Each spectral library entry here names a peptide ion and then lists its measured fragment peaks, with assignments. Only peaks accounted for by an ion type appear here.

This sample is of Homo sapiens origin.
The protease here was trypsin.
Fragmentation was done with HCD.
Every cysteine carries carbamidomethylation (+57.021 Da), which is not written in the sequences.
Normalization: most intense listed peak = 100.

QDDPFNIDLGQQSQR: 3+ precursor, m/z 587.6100
120.081	14% [imm F]
175.120	11% [y1]
314.657	9% [y5-H2O^2+]
390.208	15% [y3]
439.149	14% [b4-NH3]
518.272	43% [y4]
603.241	18% [b5]
646.329	36% [y5]
703.352	100% [y6]
717.283	45% [b6]
816.437	22% [y7]
913.457	13% [y8-H2O]
931.464	40% [y8]
945.391	19% [b8]
Probability: 90%

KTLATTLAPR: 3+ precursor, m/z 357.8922
136.591	4% [y2^2+]
141.103	1% [internal AP-CO]
157.135	5% [internal LA-CO]
158.094	3% [y1-NH3]
169.099	2% [internal AP]
172.109	3% [y3^2+]
175.121	33% [y1]
185.130	11% [internal LA]
187.146	27% [internal TL-CO]
197.130	2% [internal TL-H2O]
212.141	4% [b2-H2O]
215.141	11% [internal TL]
228.652	3% [y4^2+]
230.152	3% [b2]
249.160	3% [b5-H2O^2+]
254.163	2% [y2-H2O]
255.147	18% [y2-NH3]
268.167	5% [internal TLA-H2O]
272.174	70% [y2]
286.179	5% [internal TLA]
299.684	2% [b6-H2O^2+]
343.211	100% [y3]
387.227	3% [internal TLAT]
396.264	3% [b4-H2O]
414.275	12% [b4]
456.297	73% [y4]
497.313	22% [b5-H2O]
515.323	8% [b5]
539.332	3% [y5-H2O]
557.346	22% [y5]
598.361	19% [b6-H2O]
616.372	17% [b6]
658.392	2% [y6]
711.443	3% [b7-H2O]
729.461	5% [b7]
Probability: 99%

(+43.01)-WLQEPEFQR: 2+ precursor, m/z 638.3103
120.081	10% [imm F]
159.092	33% [imm W]
175.119	6% [y1]
202.098	6% [a1]
230.093	59% [b1]
242.150	6% [internal LQ]
258.108	10% [internal QE]
338.674	8% [y5^2+]
343.174	9% [b2]
371.191	7% [internal LQE]
450.246	11% [y3]
458.218	7% [y7-H2O^2+]
676.340	100% [y5]
805.378	40% [y6]
916.409	21% [y7-NH3]
933.440	72% [y7]
1046.516	28% [y8]
Probability: 99%

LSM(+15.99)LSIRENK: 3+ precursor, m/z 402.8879
102.055	2% [imm E]
129.102	29% [y1-H2O]
130.086	12% [y1-NH3]
147.112	22% [y1]
173.128	19% [a2]
201.124	12% [b2]
235.074	42% [internal SM(+15.99)]
261.155	13% [y2]
284.161	3% [b3-CH4SO]
330.150	5% [b3-H2O]
348.161	6% [b3]
365.198	5% [y6-NH3^2+]
373.715	8% [y6^2+]
396.888	3% [precursor-H2O^3+]
430.252	16% [y7^2+]
471.770	15% [y8-CH4SO^2+]
503.770	24% [y8^2+]
515.287	73% [y9-CH4SO^2+]
538.776	3% [y9-NH3^2+]
547.286	100% [y9^2+]
659.381	10% [y5]
746.415	53% [y6]
859.497	52% [y7]
Probability: 99%